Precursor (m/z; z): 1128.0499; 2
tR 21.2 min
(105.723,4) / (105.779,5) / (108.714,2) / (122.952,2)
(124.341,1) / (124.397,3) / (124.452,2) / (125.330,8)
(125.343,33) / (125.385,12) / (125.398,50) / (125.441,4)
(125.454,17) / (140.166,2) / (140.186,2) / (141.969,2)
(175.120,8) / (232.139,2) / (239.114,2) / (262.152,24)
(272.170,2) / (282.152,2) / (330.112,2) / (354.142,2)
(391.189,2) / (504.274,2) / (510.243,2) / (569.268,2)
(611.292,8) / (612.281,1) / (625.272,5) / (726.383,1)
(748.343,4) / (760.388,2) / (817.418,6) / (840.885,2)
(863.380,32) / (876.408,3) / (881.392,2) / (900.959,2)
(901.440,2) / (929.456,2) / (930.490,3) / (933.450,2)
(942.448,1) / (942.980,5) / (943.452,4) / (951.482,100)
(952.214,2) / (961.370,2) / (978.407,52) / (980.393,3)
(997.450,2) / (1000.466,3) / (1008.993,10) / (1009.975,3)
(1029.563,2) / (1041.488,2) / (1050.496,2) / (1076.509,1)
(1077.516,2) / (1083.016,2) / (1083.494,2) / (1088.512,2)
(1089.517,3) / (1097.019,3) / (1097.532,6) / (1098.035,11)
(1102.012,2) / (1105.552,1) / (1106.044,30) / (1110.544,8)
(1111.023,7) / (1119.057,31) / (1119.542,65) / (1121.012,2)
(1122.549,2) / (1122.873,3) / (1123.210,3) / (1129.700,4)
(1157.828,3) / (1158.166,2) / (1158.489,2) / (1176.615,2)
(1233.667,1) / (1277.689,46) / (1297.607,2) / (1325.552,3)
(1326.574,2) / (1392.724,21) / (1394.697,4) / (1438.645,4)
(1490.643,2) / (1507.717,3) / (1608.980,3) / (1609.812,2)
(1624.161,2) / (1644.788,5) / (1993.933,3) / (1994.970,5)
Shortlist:
1. THDTRHDDTFVLGGQALESR (prob. 0.99)
Formula: C94H147N31O34
Theoretical neutral mass: 2254.0727 Da
Error: +5.6 ppm
Bonds covered: 18 of 19
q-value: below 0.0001
Source protein: Thiazole synthase (thiG, Q72AA3)
Order not shown by the fragments: G14-Q15
Explained peaks: y1 at 175.120; b2 at 239.114; y2 at 262.152; b3 at 354.142; y3 at 391.189; y4 at 504.274; HDTR internal at 510.243; b5 at 611.292; b6 at 748.343; y7 at 760.388; y8 at 817.418; b15^2 at 840.885; b7 at 863.380; b16^2 at 876.408; y16^2 at 900.959; y9 at 930.490; y17-17^2 at 942.980; y17^2 at 951.482; b8-17 at 961.370; b8 at 978.407; y18-17^2 at 1000.466; y18^2 at 1008.993; y10 at 1029.563; y19^2 at 1077.516; precursor-18^2 at 1119.057; precursor-17^2 at 1119.542; y11 at 1176.615; y12 at 1277.689; y13 at 1392.724; b12 at 1438.645; y14 at 1507.717; y15 at 1644.788; b18 at 1993.933

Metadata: The study covers Nitratidesulfovibrio vulgaris str. Hildenborough and Methanococcus maripaludis S2. Recorded for this sample: material: whole cells; medium: CCMA medium, anaerobic, 37 °C; time: stationary phase. Proteins were digested with trypsin. The instrument was Orbitrap Exploris 480, and the fragmentation method was HCD.